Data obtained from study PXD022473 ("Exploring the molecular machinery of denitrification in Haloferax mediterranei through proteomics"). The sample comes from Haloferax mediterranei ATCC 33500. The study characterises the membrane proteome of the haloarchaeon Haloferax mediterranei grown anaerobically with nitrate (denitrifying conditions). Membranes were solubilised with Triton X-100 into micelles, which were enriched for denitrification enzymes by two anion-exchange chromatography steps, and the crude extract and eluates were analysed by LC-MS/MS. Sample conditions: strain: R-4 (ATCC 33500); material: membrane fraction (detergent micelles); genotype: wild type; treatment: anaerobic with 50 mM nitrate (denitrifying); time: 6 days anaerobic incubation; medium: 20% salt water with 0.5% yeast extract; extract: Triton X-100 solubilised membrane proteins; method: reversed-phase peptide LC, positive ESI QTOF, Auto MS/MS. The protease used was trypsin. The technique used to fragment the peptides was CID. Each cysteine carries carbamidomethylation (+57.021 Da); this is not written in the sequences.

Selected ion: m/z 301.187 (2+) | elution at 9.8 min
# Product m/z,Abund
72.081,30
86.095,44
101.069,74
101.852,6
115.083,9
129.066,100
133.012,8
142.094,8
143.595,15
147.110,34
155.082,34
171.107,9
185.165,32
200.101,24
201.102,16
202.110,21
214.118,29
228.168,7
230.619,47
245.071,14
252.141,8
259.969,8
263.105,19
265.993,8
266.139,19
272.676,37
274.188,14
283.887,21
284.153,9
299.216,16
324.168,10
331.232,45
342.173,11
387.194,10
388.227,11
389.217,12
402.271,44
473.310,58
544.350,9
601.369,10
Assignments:
b2 129.066
a2 101.069
y5 473.310
y3 331.232
y4 402.271
imm(L/I) 86.095
y6++ 272.676
y1 147.110
AAA internal 214.118
b3 200.101
b5 342.173
b5-H2O 324.168
p 601.369
y6 544.350
Peptide matches:
  GAAAALK: confident, 99%
Elemental formula: C26H48N8O8; Theoretical neutral mass: 600.3595 Da; Share of listed intensity explained: 56%; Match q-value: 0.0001; Taxon: Haloferax mediterranei; Observed mass: 600.359 Da; Order not shown by the fragments: none